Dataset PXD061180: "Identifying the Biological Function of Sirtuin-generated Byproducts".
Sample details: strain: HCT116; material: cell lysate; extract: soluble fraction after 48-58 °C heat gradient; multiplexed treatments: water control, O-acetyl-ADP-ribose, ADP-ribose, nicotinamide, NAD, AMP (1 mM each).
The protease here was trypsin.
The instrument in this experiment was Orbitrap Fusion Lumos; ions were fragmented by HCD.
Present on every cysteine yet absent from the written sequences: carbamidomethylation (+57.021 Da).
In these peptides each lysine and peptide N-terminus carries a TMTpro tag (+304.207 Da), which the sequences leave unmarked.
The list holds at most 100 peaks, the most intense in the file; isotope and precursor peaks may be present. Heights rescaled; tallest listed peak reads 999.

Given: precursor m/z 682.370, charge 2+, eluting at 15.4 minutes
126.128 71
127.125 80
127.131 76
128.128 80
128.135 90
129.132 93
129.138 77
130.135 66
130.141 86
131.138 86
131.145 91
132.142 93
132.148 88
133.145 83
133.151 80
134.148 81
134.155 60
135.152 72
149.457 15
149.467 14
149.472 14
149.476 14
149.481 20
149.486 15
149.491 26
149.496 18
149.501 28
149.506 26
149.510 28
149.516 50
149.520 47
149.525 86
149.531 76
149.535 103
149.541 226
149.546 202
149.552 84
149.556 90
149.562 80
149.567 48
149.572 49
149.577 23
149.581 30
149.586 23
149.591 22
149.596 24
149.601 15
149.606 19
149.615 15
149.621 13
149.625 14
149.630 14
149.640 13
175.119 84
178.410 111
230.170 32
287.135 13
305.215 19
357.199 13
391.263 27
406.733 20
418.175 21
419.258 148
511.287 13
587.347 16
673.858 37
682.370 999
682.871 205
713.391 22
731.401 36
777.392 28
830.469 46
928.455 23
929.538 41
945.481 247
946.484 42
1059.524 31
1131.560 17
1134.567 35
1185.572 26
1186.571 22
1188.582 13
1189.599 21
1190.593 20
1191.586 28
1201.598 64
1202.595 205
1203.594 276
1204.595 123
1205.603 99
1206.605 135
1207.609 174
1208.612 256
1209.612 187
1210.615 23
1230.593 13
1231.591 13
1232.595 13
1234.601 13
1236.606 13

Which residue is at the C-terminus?
Arginine, R.

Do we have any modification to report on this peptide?
Modifications to report: none.

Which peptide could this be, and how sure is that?
NPAGSVVMER
ID confidence: 99%
Runners-up: none

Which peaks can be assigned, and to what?
175.119,y1
777.392,y7
945.481,y9
419.258,b1
587.347,b3
731.401,b5
830.469,b6
929.538,b7
287.135,y2-17
418.175,y3-17
928.455,y9-17
713.391,b5-18
391.263,a1
673.858,precursor-17^2
682.370,precursor^2
511.287,int. PAGSVV
305.215,whole tag
126.128,reporter ion
127.125,reporter ion
127.131,reporter ion
128.128,reporter ion
128.135,reporter ion
129.132,reporter ion
129.138,reporter ion
130.135,reporter ion
130.141,reporter ion
131.138,reporter ion
131.145,reporter ion
132.142,reporter ion
132.148,reporter ion
133.145,reporter ion
133.151,reporter ion
134.148,reporter ion
134.155,reporter ion
135.152,reporter ion
682.871,precursor^2 isotope
946.484,y9 isotope

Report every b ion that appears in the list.
b1, b3, b5, b6 and b7.

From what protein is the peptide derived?
Pyridoxal kinase (PDXK, O00764), residues 209 to 218.

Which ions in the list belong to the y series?
y1, y7 and y9.

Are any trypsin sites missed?
No.